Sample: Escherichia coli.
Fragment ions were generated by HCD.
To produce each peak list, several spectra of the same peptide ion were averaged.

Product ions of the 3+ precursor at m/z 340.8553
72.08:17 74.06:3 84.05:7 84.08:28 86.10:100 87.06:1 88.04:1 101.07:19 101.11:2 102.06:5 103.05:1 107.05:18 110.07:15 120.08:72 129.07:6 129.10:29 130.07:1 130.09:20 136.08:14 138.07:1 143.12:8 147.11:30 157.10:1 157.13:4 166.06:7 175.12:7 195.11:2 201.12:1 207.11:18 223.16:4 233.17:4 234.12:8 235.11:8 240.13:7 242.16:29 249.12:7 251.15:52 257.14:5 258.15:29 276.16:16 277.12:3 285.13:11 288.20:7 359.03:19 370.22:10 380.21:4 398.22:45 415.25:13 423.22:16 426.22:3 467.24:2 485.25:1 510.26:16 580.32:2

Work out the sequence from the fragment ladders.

With a charge of 3+, the precursor at m/z 340.8553 amounts to 1019.544 Da as a neutral molecule.

y ladder (C-terminus first), start = water + proton (19.018):
y1 147.11: +128.09 = K
y2 276.16: +129.05 = E
y3 423.22: +147.06 = F
y4 510.26: +87.04 = S
Mass difference, last y ion to MH+: 510.29 = an open gap

b ladder, starting at 1.007 for a proton, read from the N-terminus:
b2 251.15: +250.14 = a gap consistent with H + L/I
b3 398.22: +147.07 = F

The complement of y 510.26 lies 113.08 from b 398.22: L/I

These steps get as far as {250.14}FLSFEK, leaving the gaps open. L = Leu or Ile.

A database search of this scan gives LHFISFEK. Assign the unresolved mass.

Gap 250.14 -> LH (250.143)
Calculated mass 1019.544 Da; observed 1019.544 Da.

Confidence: 0.99
Matched peaks: y1++ at 74.06, Imm-E-H2O at 84.05, Imm-K-NH3 at 84.08, Imm-L/I at 86.10, Imm-K at 101.11, Imm-E at 102.06, Imm-H at 110.07, Imm-F at 120.08, y1-H2O at 129.10, y1-NH3 at 130.09, y1 at 147.11, internal-IS at 201.12, internal-SF-CO at 207.11, a2 at 223.16, internal-SF at 235.11, internal-FE-CO at 249.12, b2 at 251.15, internal-HF-CO at 257.14, y2-H2O at 258.15, y2 at 276.16, internal-FE at 277.12, internal-HF at 285.13, a3 at 370.22, b3-H2O at 380.21, b3 at 398.22, y3 at 423.22, internal-HFIS at 485.25, y4 at 510.26, b5-H2O at 580.32